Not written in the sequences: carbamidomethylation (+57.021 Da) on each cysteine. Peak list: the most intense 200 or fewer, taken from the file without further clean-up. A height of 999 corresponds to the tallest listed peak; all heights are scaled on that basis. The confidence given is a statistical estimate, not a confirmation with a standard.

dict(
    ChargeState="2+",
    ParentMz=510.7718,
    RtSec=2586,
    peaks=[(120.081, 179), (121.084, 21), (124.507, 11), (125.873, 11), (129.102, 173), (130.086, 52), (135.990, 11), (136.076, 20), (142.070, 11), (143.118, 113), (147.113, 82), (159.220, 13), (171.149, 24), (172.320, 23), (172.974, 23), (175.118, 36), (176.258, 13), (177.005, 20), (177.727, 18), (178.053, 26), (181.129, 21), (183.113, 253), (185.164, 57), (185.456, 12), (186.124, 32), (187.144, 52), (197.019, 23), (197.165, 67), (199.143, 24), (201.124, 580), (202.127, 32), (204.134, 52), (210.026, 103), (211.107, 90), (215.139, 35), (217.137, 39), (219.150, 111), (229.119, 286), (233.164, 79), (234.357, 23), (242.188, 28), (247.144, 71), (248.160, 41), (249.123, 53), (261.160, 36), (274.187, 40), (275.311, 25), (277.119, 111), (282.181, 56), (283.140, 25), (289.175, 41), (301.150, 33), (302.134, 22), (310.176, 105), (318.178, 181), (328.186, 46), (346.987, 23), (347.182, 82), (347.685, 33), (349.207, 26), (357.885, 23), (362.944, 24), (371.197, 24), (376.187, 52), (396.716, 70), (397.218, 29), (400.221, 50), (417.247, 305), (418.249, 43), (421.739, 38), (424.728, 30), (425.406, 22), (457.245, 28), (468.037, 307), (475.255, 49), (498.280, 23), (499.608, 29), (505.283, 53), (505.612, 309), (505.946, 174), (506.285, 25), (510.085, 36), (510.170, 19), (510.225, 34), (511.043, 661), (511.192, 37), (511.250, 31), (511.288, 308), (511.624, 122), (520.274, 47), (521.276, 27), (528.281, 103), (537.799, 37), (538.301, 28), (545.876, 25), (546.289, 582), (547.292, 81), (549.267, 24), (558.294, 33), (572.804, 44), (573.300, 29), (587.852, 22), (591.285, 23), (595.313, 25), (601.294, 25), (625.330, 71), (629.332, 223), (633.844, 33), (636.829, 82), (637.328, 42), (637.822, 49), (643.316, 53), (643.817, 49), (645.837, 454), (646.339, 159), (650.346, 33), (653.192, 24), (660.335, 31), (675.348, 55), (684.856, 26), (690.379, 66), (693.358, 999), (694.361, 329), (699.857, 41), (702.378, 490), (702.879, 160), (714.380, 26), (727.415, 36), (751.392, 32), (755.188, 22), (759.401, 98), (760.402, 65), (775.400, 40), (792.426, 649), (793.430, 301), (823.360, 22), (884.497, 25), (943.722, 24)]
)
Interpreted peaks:
* 147.113 = y_1 +K
* 204.134 = y_2 +G
* 318.178 = y_3 +N
* 417.247 = y_4 +V
* 546.289 = y_5 +E
* 693.358 = y_6 +F
* 347.182 = y_6++
* 792.426 = y_7 +V
* 396.716 = y_7++
* 229.119 = b_2 +EV
* 328.186 = b_3 +V
* 475.255 = b_4 +F
* 129.102 = y_1-H2O
* 130.086 = y_1-NH3
* 186.124 = y_2-H2O
* 301.150 = y_3-NH3
* 400.221 = y_4-NH3
* 528.281 = y_5-H2O
* 675.348 = y_6-H2O
* 775.400 = y_7-NH3
* 211.107 = b_2-H2O
* 310.176 = b_3-H2O
* 457.245 = b_4-H2O
* 201.124 = a_2
* 171.149 = internal VV-CO
* 199.143 = internal VV
* 219.150 = internal VF-CO
* 247.144 = internal VF
* 249.123 = internal FE-CO
* 277.119 = internal FE
* 376.187 = internal VFE
* 120.081 = immonium F
* 121.084 = immonium F iso1
* 202.127 = a_2 iso1
* 347.685 = y_6++ iso1
* 397.218 = y_7++ iso1
* 418.249 = y_4 iso1
* 547.292 = y_5 iso1
* 694.361 = y_6 iso1
* 793.430 = y_7 iso1
Assignment: EVVFEVNGK - 99%
Mods: none
Theoretical neutral mass: 1019.5288 Da
Explained intensity: 48%
Backbone bonds with an ion: 7 of 8
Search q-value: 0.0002
Protein match: Peptide chain release factor 1 (prfA, Q3ZYA9)
Position in protein: 160-168
Protein's organism: Dehalococcoides mccartyi
Neutral mass: 1019.529 Da

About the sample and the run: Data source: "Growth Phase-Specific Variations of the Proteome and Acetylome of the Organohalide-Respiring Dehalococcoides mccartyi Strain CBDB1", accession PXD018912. organism=Dehalococcoides mccartyi CBDB1. Urea lysis with freeze/thaw and sonication, DTT/IAA, trypsin digestion, C18 desalting; acetyl-lysine peptides enriched with PTMScan antibody beads; nanoLC C18 100 min gradient, Orbitrap Fusion or Q Exactive HF, HCD data-dependent acquisition. Experimental condition: strain: CBDB1; material: cells; medium: carbonate-buffered synthetic medium with acetate, hydrogen and 1,2,3-trichlorobenzene. Enzyme: trypsin.